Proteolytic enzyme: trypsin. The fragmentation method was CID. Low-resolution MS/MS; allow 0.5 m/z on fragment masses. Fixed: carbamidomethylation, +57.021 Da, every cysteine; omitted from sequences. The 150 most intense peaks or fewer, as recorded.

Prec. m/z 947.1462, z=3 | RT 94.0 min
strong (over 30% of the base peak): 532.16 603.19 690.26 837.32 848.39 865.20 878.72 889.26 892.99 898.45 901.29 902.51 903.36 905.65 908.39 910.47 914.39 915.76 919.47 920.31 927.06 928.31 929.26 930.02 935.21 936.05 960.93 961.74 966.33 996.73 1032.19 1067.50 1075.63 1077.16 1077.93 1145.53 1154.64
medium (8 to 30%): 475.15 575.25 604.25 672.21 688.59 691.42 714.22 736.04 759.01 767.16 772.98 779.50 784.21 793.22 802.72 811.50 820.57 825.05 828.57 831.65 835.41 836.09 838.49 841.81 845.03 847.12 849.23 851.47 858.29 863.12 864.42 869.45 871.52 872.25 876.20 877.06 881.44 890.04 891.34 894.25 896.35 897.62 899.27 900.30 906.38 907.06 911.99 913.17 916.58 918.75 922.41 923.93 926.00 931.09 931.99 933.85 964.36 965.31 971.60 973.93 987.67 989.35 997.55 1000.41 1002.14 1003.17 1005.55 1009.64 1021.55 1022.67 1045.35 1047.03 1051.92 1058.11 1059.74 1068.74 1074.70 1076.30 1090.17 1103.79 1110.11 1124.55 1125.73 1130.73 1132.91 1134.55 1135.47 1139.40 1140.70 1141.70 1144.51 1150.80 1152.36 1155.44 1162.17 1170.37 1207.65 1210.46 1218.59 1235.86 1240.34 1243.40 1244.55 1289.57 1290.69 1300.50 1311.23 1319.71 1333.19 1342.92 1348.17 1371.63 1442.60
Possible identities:
* GYTVQDLAAPGAFEGIDIALFSAGGGVSR [fairly confident]
* GYTVQDLAAPGAFEGIDILAFSAGGGVSR [doubtful]
Elemental formula: C127H195N33O41; Calculated monoisotopic mass: 2838.4188 Da; Mass error: -0.7 ppm; Explained intensity: 23%; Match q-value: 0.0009; Neutral mass: 2838.417 Da; Residues the ladder does not order: G1-L7, P10-A12, F13-D17, A19-L20, G25-V27
Peak identities under the best match: 475.15 (y5), 532.16 (y6), 603.19 (y7), 604.25 (y7 M+1), 690.26 (y8), 691.42 (y8 M+1), 837.32 (y9), 838.49 (y9 M+1), 848.39 (b8 or y17++), 919.47 (b9), 920.31 (b9 M+1), 960.93 (y20++), 996.73 (y21++), 1002.14 (b20++), 1021.55 (y11), 1032.19 (y22++), 1075.63 (b21++), 1134.55 (y12), 1135.47 (y12 M+1), 1144.51 (b12), 1154.64 (b23++), 1289.57 (b27++), 1333.19 (b28++)